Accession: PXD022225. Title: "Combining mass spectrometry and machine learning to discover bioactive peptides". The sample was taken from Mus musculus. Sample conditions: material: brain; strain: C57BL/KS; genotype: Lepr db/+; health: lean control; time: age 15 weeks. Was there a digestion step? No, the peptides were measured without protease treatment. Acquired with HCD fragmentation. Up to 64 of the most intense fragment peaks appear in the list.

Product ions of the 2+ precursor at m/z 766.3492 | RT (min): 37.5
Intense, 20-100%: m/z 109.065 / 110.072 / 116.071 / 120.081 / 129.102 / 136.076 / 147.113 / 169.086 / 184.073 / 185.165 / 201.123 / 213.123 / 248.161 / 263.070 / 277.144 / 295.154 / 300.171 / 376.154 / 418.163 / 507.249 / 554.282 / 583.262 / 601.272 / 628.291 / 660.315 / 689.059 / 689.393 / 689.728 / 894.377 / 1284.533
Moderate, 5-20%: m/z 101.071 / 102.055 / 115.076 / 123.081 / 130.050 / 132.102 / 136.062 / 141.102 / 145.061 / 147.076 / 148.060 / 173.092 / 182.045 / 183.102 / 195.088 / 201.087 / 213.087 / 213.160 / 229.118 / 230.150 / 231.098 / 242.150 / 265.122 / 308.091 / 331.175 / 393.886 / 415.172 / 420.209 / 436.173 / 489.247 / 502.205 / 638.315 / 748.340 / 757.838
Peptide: FETRMNDAFGDTK [0.90]
Mods: none
Elemental formula: C65H98N18O23S
Matched intensity: 23%
Bonds covered: 5 of 12
Organism: Mus musculus
Stretches of unproven order: F1-E2, T3-D7, A8-F9, G10-D11
Peak labels: immonium E at 102.055; immonium F at 120.081; y1-H2O at 129.102; y1 at 147.113; y2-H2O at 230.150; y2 at 248.161; y4 at 420.209; y11²⁺ at 628.291; y6 at 638.315; p-NH3²⁺ at 757.838; b7 at 894.377; b11 at 1284.533